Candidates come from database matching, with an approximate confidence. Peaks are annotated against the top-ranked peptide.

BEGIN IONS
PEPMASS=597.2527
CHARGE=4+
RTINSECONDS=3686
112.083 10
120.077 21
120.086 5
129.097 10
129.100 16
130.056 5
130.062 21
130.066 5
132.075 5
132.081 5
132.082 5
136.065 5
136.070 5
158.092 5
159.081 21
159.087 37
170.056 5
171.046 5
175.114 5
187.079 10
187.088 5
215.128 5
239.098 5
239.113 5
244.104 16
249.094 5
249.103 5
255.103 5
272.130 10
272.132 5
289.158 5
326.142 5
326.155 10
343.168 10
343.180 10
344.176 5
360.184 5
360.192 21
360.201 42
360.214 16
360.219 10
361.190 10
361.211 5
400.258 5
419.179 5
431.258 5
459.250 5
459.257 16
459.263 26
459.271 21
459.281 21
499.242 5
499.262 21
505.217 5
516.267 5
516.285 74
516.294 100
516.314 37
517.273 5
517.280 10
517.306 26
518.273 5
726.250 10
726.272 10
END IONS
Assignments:
- 516.285: y5
- 360.201: y3
- 459.271: y4
- 499.262: y5-NH3
- 343.168: y3-NH3
- 343.180: y6-NH3(2+)
- 158.092: y1-NH3
- 272.132: y2-NH3
- 289.158: y2
- 400.258: b4
- 419.179: b11(3+)
Top hit: LTGKHETSSM(+15.99)S(+79.97)DFS(+79.97)WGVANR
Probability correct: 10%
Could also be: LTGKHETS(+79.97)S(+79.97)M(+15.99)SDFSWGVANR (prob. 10%); LTGKHETSS(+79.97)M(+15.99)S(+79.97)DFSWGVANR (prob. 10%); LTGKHETS(+79.97)SM(+15.99)S(+79.97)DFSWGVANR (prob. 10%)
Neutral mass: 2384.982 Da

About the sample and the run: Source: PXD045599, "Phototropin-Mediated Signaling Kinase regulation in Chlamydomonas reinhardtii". Derived from Chlamydomonas reinhardtii. Proteolytic enzyme: trypsin. MS instrument: TripleTOF 5600.